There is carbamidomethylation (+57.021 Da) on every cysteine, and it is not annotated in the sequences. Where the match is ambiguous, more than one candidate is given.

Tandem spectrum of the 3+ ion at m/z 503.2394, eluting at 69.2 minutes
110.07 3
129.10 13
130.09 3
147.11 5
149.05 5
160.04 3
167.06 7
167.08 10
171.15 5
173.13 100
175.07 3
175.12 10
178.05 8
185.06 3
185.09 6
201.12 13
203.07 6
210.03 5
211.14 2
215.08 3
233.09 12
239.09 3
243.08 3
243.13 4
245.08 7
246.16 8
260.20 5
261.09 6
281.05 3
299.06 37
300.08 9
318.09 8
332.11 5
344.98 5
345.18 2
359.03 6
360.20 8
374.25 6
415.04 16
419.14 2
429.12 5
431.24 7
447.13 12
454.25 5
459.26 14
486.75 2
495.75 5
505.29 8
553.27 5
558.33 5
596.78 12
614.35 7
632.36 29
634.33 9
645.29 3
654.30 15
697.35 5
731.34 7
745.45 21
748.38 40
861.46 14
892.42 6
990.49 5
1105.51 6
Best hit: SLDSDEINEMKAR
Match confidence: secure, 99%
Chemical formula: C60H102N18O25S
Monoisotopic mass: 1506.6984 Da
Precursor mass error: -1.4 ppm
Explained intensity: 57%
Bonds covered: 11 of 12
Peak identities:
173.13,a2
175.07,int. DS-CO
175.12,y1
185.06,int. DS-H2O
201.12,b2
203.07,int. DS
233.09,int. EM-CO
243.08,int. EM-H2O
243.13,int. EI
245.08,int. DE
246.16,y2
261.09,int. EM
300.08,int. DSD-H2O
318.09,int. DSD
332.11,int. SDE
374.25,y3
431.24,y7++
447.13,int. DSDE
486.75,y8-H2O++
495.75,y8++
505.29,y4
553.27,y9++
596.78,y10++
634.33,y5
645.29,y11-H2O++
654.30,y11++
731.34,y6-NH3
748.38,y6
861.46,y7
990.49,y8
1105.51,y9

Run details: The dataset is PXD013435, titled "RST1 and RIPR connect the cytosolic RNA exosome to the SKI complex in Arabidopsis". Source organism: Arabidopsis thaliana. Conditions of this sample: strain: Col-0; material: flower buds. The proteins were cleaved with trypsin. Instrument = Q Exactive.